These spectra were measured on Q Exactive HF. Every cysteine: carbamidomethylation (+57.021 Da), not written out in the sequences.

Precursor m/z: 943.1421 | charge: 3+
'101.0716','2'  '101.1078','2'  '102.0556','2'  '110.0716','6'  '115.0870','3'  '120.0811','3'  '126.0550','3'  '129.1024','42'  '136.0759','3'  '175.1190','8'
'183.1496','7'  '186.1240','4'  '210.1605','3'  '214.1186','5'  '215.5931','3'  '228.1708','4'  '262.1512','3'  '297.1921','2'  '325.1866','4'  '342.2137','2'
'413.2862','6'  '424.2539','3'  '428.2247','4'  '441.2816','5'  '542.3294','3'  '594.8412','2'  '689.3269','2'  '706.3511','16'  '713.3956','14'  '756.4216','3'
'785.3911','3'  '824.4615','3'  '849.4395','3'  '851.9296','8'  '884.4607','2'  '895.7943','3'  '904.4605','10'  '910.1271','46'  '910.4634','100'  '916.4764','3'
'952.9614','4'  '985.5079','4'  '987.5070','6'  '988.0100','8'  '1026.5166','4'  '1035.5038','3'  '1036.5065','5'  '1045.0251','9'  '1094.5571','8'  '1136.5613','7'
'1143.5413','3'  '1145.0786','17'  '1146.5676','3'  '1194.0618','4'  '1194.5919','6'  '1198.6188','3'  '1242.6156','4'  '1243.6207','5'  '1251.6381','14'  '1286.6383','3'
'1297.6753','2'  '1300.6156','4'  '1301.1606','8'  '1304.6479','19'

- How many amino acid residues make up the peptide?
  25 residues.

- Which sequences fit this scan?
  KVNVTVDYIRPAS[Phospho]PATETVPAFSER
Probability: 0.99

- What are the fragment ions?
  101.11: a1 | 102.06: immonium E | 120.08: immonium F | 136.08: immonium Y | 175.12: y1 | 186.12: internal VN-CO | 210.16: b2-H2O | 214.12: internal VN | 228.17: b2 | 325.19: b3-NH3 | 342.21: b3 | 413.29: a4 | 424.25: b4-NH3 | 441.28: b4 | 542.33: b5 | 594.84: b10++ | 689.33: y6-NH3 | 706.35: y6 | 713.40: b13-H3PO4++ | 756.42: b7 | 849.44: y16-H3PO4++ | 952.96: b17-NH3++ | 987.51: y18-H3PO4++ | 988.01: y18-H3PO4++ isotope | 1035.50: y9 | 1036.51: y18++ | 1045.03: y19-H3PO4++ | 1094.56: y20-H3PO4++ | 1136.56: y10 | 1143.54: y20++ | 1145.08: y21-H3PO4++ | 1194.06: y21++ | 1251.64: y23-H3PO4++ | 1286.64: y12-H2O | 1300.62: y23++ | 1301.16: y24-H3PO4++ | 1304.65: y12